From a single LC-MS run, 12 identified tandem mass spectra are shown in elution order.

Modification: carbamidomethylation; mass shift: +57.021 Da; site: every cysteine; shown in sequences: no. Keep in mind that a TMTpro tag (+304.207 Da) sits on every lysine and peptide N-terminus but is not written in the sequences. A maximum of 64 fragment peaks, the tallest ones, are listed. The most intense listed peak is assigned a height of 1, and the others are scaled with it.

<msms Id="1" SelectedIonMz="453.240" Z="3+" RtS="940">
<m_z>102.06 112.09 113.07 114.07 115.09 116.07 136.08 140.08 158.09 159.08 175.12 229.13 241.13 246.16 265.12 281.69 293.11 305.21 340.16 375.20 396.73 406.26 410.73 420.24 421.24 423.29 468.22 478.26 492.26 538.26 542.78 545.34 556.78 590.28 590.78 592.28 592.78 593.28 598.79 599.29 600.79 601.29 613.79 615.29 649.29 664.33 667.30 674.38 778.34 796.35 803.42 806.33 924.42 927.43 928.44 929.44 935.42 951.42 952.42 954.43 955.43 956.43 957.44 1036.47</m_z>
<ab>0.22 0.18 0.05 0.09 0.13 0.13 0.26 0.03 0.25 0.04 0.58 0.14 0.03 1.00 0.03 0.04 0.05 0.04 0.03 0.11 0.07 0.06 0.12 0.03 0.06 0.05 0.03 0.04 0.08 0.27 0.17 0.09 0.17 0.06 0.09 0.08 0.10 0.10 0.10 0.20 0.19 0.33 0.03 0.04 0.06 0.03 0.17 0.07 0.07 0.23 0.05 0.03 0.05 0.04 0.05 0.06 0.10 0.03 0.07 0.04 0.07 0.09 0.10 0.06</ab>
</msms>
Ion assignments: [(175.12, "y1"), (246.16, "y2"), (375.20, "y3"), (538.26, "y4"), (667.30, "y5"), (796.35, "y6"), (406.26, "b1"), (281.69, "b2^2+"), (410.73, "b4^2+"), (492.26, "b5^2+"), (556.78, "b6^2+"), (158.09, "y1-NH3"), (229.13, "y2-NH3"), (649.29, "y5-H2O"), (778.34, "y6-H2O"), (935.42, "y7-NH3"), (468.22, "y7-NH3^2+"), (545.34, "b2-NH3"), (674.38, "b3-NH3"), (803.42, "b4-NH3"), (265.12, "EY-CO internal"), (293.11, "EY internal"), (102.06, "immonium E"), (112.09, "immonium R-NH3"), (136.08, "immonium Y"), (305.21, "tag ion")]
Proposed peptide: TREEYEAR [very high]
Formula: C51[13C]7H93N15[15N]2O20
Calculated monoisotopic mass: 1356.6958 Da
Measured neutral mass: 1356.698 Da
Order taken from the database: none

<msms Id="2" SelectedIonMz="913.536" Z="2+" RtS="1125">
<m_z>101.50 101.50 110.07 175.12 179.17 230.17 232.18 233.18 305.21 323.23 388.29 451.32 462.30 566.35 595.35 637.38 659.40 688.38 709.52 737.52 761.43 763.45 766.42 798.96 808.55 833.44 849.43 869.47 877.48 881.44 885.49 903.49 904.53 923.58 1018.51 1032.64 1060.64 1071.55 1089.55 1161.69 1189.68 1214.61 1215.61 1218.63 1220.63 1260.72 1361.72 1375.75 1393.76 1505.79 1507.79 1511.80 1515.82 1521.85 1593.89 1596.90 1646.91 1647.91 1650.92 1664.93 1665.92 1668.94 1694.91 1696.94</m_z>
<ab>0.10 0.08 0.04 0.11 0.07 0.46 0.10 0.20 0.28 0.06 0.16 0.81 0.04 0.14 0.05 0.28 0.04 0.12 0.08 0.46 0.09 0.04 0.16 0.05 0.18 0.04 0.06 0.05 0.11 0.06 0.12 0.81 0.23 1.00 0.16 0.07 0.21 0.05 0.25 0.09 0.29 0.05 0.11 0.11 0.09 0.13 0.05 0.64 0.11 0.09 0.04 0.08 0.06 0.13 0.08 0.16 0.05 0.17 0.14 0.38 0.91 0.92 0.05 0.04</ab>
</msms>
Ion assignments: [(451.32, "y1"), (566.35, "y2"), (637.38, "y3"), (766.42, "y4"), (903.49, "y5"), (1018.51, "y6"), (1089.55, "y7"), (737.52, "b1"), (808.55, "b2"), (923.58, "b3"), (1060.64, "b4"), (1189.68, "b5"), (595.35, "b5^2+"), (1260.72, "b6"), (1375.75, "b7"), (688.38, "b7^2+"), (1071.55, "y7-H2O"), (709.52, "a1"), (1032.64, "a4"), (1161.69, "a5"), (904.53, "precursor-H2O^2+"), (110.07, "immonium H"), (305.21, "tag ion")]
Proposed peptide: KADHEADK [very high]
Formula: C61[13C]21H135N15[15N]6O24
Calculated monoisotopic mass: 1825.0515 Da
Measured neutral mass: 1825.057 Da
Order taken from the database: none

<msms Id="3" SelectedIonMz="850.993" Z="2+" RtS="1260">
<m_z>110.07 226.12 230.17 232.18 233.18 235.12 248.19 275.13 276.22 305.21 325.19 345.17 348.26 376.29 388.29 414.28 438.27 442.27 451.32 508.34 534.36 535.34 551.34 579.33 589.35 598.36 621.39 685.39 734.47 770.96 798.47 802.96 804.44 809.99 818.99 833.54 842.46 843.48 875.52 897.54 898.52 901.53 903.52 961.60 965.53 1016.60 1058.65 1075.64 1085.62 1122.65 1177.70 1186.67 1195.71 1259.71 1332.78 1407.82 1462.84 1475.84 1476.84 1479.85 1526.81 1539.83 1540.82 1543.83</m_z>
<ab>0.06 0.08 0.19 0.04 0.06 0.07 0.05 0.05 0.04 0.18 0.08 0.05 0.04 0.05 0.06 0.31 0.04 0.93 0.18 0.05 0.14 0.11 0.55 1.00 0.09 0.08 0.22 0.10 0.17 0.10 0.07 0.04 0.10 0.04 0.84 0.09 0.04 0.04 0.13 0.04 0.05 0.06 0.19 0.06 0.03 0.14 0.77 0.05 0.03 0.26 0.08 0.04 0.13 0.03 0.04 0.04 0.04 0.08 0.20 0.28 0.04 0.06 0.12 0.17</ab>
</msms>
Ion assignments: [(451.32, "y1"), (598.36, "y2"), (685.39, "y3"), (798.47, "y4"), (897.54, "y5"), (1122.65, "y7"), (1259.71, "y8"), (442.27, "b1"), (579.33, "b2"), (804.44, "b4"), (903.52, "b5"), (1016.60, "b6"), (534.36, "y2-CH4SO"), (621.39, "y3-CH4SO"), (734.47, "y4-CH4SO"), (833.54, "y5-CH4SO"), (961.60, "y6-CH4SO"), (1058.65, "y7-CH4SO"), (1195.71, "y8-CH4SO"), (1085.62, "b7-H2O"), (1186.67, "b8-CH4SO"), (414.28, "a1"), (551.34, "a2"), (875.52, "a5"), (818.99, "precursor-CH4SO^2+"), (226.12, "PQ internal"), (235.12, "HP internal"), (325.19, "PQV internal"), (438.27, "PQVL internal"), (110.07, "immonium H"), (305.21, "tag ion")]
Proposed peptide: HHPQVLSM[Oxidation]K [very high]
Formula: C63[13C]14H127N17[15N]4O19S
Calculated monoisotopic mass: 1699.9689 Da
Measured neutral mass: 1699.971 Da
Order taken from the database: P3-Q4

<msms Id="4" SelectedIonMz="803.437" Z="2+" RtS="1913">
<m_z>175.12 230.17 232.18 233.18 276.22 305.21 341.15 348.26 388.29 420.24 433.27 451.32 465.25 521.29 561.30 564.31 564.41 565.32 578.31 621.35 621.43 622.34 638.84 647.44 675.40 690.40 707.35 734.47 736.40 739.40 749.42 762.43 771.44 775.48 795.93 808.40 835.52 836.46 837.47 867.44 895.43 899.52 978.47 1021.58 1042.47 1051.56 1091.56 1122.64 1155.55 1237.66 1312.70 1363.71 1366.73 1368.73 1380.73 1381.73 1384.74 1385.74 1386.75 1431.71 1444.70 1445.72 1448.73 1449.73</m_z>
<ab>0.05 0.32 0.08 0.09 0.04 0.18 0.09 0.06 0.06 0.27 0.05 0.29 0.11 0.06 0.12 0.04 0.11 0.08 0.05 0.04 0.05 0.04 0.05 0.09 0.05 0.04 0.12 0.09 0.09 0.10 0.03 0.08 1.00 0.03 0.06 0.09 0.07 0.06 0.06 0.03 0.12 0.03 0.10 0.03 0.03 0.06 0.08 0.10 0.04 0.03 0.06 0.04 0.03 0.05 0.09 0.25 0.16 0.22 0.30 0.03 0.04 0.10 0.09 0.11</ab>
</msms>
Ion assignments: [(451.32, "y1"), (564.41, "y2"), (899.52, "y5"), (420.24, "b1"), (521.29, "b2"), (578.31, "b3"), (707.35, "b4"), (808.40, "b5"), (895.43, "b6"), (1042.47, "b7"), (1155.55, "b8"), (647.44, "y3-CH4SO"), (734.47, "y4-CH4SO"), (835.52, "y5-CH4SO"), (1021.58, "y7-CH4SO"), (1122.64, "y8-CH4SO"), (978.47, "b7-CH4SO"), (1091.56, "b8-CH4SO"), (867.44, "a6"), (771.44, "precursor-CH4SO^2+"), (305.21, "tag ion")]
Proposed peptide: DTGETSM[Oxidation]LK [very high]
Formula: C55[13C]14H118N12[15N]4O24S
Calculated monoisotopic mass: 1604.8577 Da
Measured neutral mass: 1604.859 Da
Order taken from the database: none

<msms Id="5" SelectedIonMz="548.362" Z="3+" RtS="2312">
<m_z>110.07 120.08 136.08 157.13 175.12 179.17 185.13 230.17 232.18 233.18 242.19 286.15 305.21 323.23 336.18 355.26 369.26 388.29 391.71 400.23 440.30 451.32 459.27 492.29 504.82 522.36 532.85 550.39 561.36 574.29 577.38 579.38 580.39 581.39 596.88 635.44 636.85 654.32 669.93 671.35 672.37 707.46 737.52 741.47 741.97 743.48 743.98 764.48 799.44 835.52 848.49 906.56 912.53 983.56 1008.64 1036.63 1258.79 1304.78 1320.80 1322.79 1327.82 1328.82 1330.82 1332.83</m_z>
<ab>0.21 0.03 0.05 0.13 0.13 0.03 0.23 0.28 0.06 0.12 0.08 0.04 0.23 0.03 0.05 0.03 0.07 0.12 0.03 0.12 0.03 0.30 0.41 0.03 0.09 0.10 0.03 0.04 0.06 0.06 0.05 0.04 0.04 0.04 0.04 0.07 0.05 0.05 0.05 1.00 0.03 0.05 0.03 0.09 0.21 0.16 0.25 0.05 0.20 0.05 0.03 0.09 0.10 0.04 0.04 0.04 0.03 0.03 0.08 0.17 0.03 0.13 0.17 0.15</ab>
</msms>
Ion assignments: [(451.32, "y1"), (522.36, "y2"), (635.44, "y3"), (764.48, "y4"), (835.52, "y5"), (906.56, "y6"), (737.52, "b1"), (369.26, "b1^2+"), (440.30, "b3^2+"), (1008.64, "b4"), (504.82, "b4^2+"), (561.36, "b5^2+"), (596.88, "b6^2+"), (305.21, "tag ion")]
Proposed peptide: KAAELAK [high]
Formula: C56[13C]21H134N12[15N]6O19
Calculated monoisotopic mass: 1642.0599 Da
Measured neutral mass: 1642.064 Da
Order taken from the database: none

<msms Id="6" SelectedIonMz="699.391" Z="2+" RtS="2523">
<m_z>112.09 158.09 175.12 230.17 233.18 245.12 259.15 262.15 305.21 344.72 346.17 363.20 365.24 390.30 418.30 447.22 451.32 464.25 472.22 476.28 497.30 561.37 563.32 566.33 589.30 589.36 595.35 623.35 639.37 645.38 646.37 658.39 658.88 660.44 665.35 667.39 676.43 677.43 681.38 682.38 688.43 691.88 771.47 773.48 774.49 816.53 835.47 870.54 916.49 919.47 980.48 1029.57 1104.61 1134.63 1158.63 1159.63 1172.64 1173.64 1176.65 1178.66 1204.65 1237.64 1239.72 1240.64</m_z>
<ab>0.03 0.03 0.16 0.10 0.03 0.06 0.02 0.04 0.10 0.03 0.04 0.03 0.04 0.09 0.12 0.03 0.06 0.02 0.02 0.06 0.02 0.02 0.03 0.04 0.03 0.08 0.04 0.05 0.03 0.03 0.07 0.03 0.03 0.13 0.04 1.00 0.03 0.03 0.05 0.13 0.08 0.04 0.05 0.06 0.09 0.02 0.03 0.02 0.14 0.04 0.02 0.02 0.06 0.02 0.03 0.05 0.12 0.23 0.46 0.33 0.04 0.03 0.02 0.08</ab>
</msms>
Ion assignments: [(175.12, "y1"), (262.15, "y2"), (363.20, "y3"), (464.25, "y4"), (563.32, "y5"), (980.48, "y9"), (418.30, "b1"), (589.36, "b3"), (688.43, "b4"), (835.47, "b5"), (158.09, "y1-NH3"), (245.12, "y2-NH3"), (346.17, "y3-NH3"), (447.22, "y4-NH3"), (916.49, "y9-CH4SO"), (771.47, "b5-CH4SO"), (870.54, "b6-CH4SO"), (390.30, "a1"), (561.37, "a3"), (660.44, "a4"), (667.39, "precursor-CH4SO^2+"), (112.09, "immonium R-NH3"), (305.21, "tag ion")]
Proposed peptide: IGNVM[Oxidation]VTTSR [very high]
Formula: C52[13C]7H105N15[15N]2O19S
Calculated monoisotopic mass: 1396.7669 Da
Measured neutral mass: 1396.767 Da
Order taken from the database: G2-N3

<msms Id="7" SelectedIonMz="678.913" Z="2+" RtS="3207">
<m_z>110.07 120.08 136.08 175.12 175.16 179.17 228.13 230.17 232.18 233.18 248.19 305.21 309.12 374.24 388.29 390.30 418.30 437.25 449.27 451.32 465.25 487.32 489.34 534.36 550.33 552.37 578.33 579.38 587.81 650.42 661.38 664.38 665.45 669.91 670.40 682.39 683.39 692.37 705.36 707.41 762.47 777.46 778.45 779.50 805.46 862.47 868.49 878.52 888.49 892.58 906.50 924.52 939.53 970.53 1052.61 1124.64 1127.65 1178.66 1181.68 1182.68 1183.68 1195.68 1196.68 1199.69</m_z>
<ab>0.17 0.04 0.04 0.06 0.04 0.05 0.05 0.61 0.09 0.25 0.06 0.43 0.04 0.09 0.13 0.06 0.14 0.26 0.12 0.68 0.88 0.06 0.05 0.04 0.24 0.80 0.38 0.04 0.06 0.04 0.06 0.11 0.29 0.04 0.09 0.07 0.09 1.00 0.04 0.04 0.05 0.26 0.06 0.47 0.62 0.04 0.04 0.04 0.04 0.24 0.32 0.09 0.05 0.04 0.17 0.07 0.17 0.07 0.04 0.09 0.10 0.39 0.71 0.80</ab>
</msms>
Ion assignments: [(451.32, "y1"), (579.38, "y2"), (650.42, "y3"), (868.49, "y5"), (939.53, "y6"), (418.30, "b1"), (489.34, "b2"), (707.41, "b4"), (778.45, "b5"), (906.50, "b6"), (888.49, "b6-H2O"), (390.30, "a1"), (669.91, "precursor-H2O^2+"), (670.40, "precursor-NH3^2+"), (305.21, "tag ion")]
Proposed peptide: LASMAQK [high]
Formula: C47[13C]14H107N11[15N]4O16S
Calculated monoisotopic mass: 1355.8092 Da
Measured neutral mass: 1355.811 Da
Order taken from the database: S3-M4

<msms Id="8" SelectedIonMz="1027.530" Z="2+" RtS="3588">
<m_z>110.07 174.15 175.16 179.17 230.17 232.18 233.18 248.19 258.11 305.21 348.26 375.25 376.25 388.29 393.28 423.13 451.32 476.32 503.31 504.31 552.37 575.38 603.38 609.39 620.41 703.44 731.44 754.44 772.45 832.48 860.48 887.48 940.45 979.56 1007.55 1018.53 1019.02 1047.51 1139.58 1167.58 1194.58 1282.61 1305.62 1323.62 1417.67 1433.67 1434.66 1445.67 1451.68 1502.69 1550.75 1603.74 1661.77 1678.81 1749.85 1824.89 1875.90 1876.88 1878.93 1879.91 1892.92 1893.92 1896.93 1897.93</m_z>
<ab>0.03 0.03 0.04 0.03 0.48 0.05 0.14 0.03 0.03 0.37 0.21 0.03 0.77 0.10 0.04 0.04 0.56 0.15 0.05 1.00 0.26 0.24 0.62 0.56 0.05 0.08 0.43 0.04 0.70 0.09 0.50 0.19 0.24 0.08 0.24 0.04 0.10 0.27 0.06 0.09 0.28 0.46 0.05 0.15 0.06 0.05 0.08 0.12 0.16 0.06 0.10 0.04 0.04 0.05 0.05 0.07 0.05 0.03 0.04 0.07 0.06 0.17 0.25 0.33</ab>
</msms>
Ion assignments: [(451.32, "y1"), (552.37, "y2"), (609.39, "y3"), (772.45, "y4"), (887.48, "y5"), (1047.51, "y6"), (1194.58, "y7"), (1323.62, "y8"), (1451.68, "y9"), (1550.75, "y10"), (1678.81, "y11"), (376.25, "b1"), (504.31, "b2"), (603.38, "b3"), (731.44, "b4"), (860.48, "b5"), (1007.55, "b6"), (1167.58, "b7"), (1282.61, "b8"), (1445.67, "b9"), (1502.69, "b10"), (1603.74, "b11"), (754.44, "y4-H2O"), (1305.62, "y8-H2O"), (1433.67, "y9-H2O"), (1434.66, "y9-NH3"), (1661.77, "y11-NH3"), (348.26, "a1"), (476.32, "a2"), (575.38, "a3"), (703.44, "a4"), (832.48, "a5"), (979.56, "a6"), (1139.58, "a7"), (1417.67, "a9"), (1018.53, "precursor-H2O^2+"), (1019.02, "precursor-NH3^2+"), (258.11, "QE internal"), (423.13, "FCD internal"), (305.21, "tag ion")]
Proposed peptide: AQVQEFCDYGTK [very high]
Formula: C78[13C]14H142N18[15N]4O28S
Calculated monoisotopic mass: 2053.0436 Da
Measured neutral mass: 2053.045 Da
Order taken from the database: none

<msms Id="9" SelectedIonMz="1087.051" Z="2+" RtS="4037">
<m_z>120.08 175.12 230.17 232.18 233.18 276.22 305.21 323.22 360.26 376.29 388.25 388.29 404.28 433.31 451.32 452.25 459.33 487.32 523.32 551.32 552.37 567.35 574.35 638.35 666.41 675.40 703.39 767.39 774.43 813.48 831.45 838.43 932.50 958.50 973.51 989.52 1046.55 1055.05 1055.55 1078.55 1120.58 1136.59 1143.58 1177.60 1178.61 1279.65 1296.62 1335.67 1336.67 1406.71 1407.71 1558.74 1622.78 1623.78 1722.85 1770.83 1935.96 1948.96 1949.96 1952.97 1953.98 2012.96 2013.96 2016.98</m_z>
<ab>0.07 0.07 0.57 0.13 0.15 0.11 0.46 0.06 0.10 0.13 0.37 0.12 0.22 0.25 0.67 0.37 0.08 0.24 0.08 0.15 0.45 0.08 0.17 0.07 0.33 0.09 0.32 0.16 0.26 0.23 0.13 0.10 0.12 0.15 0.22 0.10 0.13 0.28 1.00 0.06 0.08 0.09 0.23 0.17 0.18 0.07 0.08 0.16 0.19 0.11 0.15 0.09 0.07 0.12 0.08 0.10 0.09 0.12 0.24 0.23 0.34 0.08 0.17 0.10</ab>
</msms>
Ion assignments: [(451.32, "y1"), (552.37, "y2"), (666.41, "y3"), (813.48, "y4"), (973.51, "y5"), (1120.58, "y6"), (1177.60, "y7"), (1335.67, "y9"), (1406.71, "y10"), (1622.78, "y12"), (452.25, "b1"), (551.32, "b2"), (638.35, "b3"), (767.39, "b4"), (838.43, "b5"), (433.31, "y1-H2O"), (487.32, "b2-CH4SO"), (574.35, "b3-CH4SO"), (703.39, "b4-CH4SO"), (774.43, "b5-CH4SO"), (831.45, "b6-CH4SO"), (932.50, "b7-CH4SO"), (989.52, "b8-CH4SO"), (1136.59, "b9-CH4SO"), (1296.62, "b10-CH4SO"), (523.32, "a2"), (1055.05, "precursor-CH4SO^2+"), (120.08, "immonium F"), (305.21, "tag ion"), (1178.61, "y7 isotope"), (1336.67, "y9 isotope"), (1407.71, "y10 isotope"), (1623.78, "y12 isotope")]
Proposed peptide: M[Oxidation]VSEAGTGFCFNTK [very high]
Formula: C82[13C]14H151N19[15N]4O29S2
Calculated monoisotopic mass: 2172.0841 Da
Measured neutral mass: 2172.087 Da
Order taken from the database: G6-T7

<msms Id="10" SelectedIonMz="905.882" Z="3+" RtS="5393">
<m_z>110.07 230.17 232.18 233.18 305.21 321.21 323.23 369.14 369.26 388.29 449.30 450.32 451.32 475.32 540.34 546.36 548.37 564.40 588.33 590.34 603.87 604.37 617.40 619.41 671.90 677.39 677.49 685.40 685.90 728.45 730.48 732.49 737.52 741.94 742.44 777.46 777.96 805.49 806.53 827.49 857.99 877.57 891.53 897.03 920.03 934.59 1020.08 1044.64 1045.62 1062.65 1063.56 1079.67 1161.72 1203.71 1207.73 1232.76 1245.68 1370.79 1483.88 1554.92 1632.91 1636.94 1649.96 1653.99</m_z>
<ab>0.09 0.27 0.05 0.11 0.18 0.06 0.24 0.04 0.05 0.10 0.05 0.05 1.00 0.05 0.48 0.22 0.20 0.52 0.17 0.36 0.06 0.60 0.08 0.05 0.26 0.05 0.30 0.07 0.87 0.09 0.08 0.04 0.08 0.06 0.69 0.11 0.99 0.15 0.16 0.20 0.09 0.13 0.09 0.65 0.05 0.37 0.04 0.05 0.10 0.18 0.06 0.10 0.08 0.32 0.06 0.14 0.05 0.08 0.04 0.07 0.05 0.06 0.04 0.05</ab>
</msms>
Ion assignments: [(451.32, "y1"), (564.40, "y2"), (677.49, "y3"), (806.53, "y4"), (877.57, "y5"), (934.59, "y6"), (1062.65, "y7"), (1161.72, "y8"), (1232.76, "y9"), (737.52, "b1"), (369.26, "b1^2+"), (1079.67, "b4"), (540.34, "b4^2+"), (1207.73, "b5"), (604.37, "b5^2+"), (1370.79, "b6"), (685.90, "b6^2+"), (1483.88, "b7"), (742.44, "b7^2+"), (1554.92, "b8"), (777.96, "b8^2+"), (1653.99, "b9"), (827.49, "b9^2+"), (891.53, "b10^2+"), (920.03, "b11^2+"), (1020.08, "b13^2+"), (1044.64, "y7-H2O"), (1045.62, "y7-NH3"), (677.39, "b6-NH3^2+"), (305.21, "tag ion")]
Proposed peptide: KINDQYIAVQGAELIK [very high]
Formula: C105[13C]21H210N24[15N]6O34
Calculated monoisotopic mass: 2714.6152 Da
Measured neutral mass: 2714.624 Da
Order taken from the database: I2-D4

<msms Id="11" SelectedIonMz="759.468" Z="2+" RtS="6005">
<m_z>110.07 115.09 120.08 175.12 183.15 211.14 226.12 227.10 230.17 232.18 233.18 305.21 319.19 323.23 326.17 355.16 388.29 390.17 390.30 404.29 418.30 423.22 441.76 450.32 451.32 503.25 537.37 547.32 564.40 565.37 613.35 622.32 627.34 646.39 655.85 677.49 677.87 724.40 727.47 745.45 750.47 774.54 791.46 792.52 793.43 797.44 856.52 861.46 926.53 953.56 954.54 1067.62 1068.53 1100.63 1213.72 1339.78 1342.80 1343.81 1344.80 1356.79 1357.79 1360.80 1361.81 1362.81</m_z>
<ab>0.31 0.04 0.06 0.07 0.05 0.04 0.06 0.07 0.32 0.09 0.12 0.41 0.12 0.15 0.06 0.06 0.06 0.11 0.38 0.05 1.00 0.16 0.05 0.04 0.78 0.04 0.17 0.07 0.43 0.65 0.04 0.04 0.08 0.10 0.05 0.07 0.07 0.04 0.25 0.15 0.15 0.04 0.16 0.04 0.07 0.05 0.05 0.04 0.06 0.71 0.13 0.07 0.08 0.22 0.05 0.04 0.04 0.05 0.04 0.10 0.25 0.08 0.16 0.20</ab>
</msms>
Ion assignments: [(451.32, "y1"), (564.40, "y2"), (727.47, "y3"), (856.52, "y4"), (953.56, "y5"), (1100.63, "y6"), (418.30, "b1"), (565.37, "b2"), (791.46, "b4"), (1067.62, "b6"), (390.30, "a1"), (537.37, "a2"), (227.10, "PE internal"), (390.17, "PEY internal"), (503.25, "PEYL internal"), (120.08, "immonium F"), (305.21, "tag ion")]
Proposed peptide: LFPEYLK [very high]
Formula: C62[13C]14H118N10[15N]4O17
Calculated monoisotopic mass: 1516.9150 Da
Measured neutral mass: 1516.921 Da
Order taken from the database: none

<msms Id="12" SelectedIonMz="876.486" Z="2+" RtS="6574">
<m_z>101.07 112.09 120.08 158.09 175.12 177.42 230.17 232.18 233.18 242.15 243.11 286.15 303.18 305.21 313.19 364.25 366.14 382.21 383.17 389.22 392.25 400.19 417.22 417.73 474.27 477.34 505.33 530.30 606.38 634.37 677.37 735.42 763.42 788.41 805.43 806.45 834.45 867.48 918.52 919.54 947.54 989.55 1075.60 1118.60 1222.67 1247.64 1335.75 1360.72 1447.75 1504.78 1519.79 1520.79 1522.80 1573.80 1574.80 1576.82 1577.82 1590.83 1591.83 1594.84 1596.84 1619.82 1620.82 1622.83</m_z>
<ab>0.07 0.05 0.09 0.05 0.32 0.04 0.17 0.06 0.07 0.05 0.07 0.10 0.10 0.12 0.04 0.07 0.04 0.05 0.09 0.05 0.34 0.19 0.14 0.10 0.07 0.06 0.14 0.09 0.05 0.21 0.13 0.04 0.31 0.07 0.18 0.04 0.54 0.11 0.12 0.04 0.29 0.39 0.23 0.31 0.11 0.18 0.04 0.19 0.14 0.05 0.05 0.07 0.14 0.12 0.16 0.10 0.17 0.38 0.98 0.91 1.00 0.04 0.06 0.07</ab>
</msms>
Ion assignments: [(175.12, "y1"), (303.18, "y2"), (417.22, "y3"), (530.30, "y4"), (677.37, "y5"), (805.43, "y6"), (918.52, "y7"), (989.55, "y8"), (1118.60, "y9"), (1247.64, "y10"), (1360.72, "y11"), (392.25, "b1"), (505.33, "b2"), (634.37, "b3"), (763.42, "b4"), (834.45, "b5"), (947.54, "b6"), (1075.60, "b7"), (1222.67, "b8"), (1335.75, "b9"), (158.09, "y1-NH3"), (286.15, "y2-NH3"), (400.19, "y3-NH3"), (788.41, "y6-NH3"), (364.25, "a1"), (477.34, "a2"), (606.38, "a3"), (735.42, "a4"), (806.45, "a5"), (919.54, "a6"), (867.48, "precursor-H2O^2+"), (242.15, "IQ internal"), (243.11, "NQ internal"), (313.19, "AIQ internal"), (389.22, "IQF internal"), (101.07, "immonium Q"), (112.09, "immonium R-NH3"), (120.08, "immonium F"), (305.21, "tag ion")]
Proposed peptide: SLEEAIQFINQR [very high]
Formula: C71[13C]7H127N19[15N]2O24
Calculated monoisotopic mass: 1750.9538 Da
Measured neutral mass: 1750.957 Da
Order taken from the database: none

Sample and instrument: The peptides come from proteins digested with trypsin. The experiment used HCD for fragmentation.